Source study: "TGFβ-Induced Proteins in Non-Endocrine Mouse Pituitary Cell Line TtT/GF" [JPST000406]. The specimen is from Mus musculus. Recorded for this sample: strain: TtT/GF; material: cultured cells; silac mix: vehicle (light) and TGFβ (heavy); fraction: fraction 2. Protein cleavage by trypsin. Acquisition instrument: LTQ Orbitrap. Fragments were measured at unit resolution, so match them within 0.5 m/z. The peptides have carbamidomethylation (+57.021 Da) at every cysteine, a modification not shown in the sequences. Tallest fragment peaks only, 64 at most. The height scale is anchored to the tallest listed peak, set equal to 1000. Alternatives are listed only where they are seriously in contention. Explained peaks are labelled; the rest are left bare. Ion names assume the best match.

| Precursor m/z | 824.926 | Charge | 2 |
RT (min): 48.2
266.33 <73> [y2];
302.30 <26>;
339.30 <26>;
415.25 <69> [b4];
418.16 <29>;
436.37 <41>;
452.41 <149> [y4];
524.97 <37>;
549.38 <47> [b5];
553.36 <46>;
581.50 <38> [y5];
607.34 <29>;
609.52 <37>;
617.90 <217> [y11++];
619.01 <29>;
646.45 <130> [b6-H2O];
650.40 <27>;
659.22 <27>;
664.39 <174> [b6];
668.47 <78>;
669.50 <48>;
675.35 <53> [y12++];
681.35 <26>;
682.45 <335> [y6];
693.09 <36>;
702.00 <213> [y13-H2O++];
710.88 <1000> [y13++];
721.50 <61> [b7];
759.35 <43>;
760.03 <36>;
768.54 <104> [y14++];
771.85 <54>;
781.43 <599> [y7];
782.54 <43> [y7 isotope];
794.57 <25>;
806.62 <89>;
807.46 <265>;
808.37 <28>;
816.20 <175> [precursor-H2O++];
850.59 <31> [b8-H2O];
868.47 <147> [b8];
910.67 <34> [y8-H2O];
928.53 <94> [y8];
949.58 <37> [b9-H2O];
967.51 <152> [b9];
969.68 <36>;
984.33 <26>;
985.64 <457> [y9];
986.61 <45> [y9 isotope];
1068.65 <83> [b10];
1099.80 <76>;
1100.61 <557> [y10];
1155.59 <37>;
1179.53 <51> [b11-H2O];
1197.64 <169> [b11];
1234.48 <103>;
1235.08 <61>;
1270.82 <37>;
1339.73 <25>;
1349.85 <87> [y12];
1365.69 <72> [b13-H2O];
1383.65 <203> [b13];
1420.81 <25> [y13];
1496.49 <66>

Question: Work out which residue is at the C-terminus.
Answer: Lysine, written K.

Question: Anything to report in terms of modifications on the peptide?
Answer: Yes, it bears a heavy SILAC label on K5 and a heavy SILAC label on K15.

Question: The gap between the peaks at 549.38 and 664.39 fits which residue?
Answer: Difference 115.01, in line with aspartate (D) (residue mass 115.03).

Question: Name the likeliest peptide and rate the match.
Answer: IDADK[Label:13C(6)]DGFVTEGELK[Label:13C(6)]
ID confidence: 0.99
Competing matches: n/a

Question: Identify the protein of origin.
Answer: Calumenin (Calu, Q6XLQ8), residues 80 to 94.

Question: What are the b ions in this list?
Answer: b4, b5, b6, b7, b8, b9, b10, b11 and b13.

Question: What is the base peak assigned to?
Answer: Assignment for m/z 710.88: y13++, i.e. the last 13 residues (ADKDGFVTEGELK), charge 2+.

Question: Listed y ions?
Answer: y2, y4, y5, y6, y7, y8, y9, y10, y11, y12, y13 and y14.